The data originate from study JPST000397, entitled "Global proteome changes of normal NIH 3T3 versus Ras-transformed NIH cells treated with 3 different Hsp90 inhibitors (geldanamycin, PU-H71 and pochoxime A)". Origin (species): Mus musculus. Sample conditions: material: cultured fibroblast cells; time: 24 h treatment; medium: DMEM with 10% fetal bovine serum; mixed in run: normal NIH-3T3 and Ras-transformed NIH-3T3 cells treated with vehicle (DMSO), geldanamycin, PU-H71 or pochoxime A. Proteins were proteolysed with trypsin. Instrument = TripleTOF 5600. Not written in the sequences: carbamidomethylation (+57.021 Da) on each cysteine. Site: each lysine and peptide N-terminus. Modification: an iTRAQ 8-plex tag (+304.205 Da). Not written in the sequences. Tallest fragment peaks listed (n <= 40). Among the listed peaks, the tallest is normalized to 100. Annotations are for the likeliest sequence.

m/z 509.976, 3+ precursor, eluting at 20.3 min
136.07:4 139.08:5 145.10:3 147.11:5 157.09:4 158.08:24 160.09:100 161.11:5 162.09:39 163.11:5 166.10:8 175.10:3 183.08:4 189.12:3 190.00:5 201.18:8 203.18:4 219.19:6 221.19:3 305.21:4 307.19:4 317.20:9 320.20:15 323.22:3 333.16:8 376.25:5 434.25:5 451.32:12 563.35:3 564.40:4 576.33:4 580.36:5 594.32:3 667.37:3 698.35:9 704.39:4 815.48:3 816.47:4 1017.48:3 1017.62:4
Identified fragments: 305.21 -> whole tag, 451.32 -> y1, 580.36 -> y2
Matches: {"QISTITEK": "90%"}
Modifications: only the fixed ones | Elemental formula: C53[13C]14H118N16[15N]2O21 | Theoretical neutral mass: 1526.9129 Da | Protein match: Testis-expressed protein 44 (Tex44, Q9DA60) | Residues: 99-106 | Organism: Mus musculus | Measured neutral mass: 1526.906 Da | Residues the ladder does not order: Q1-T6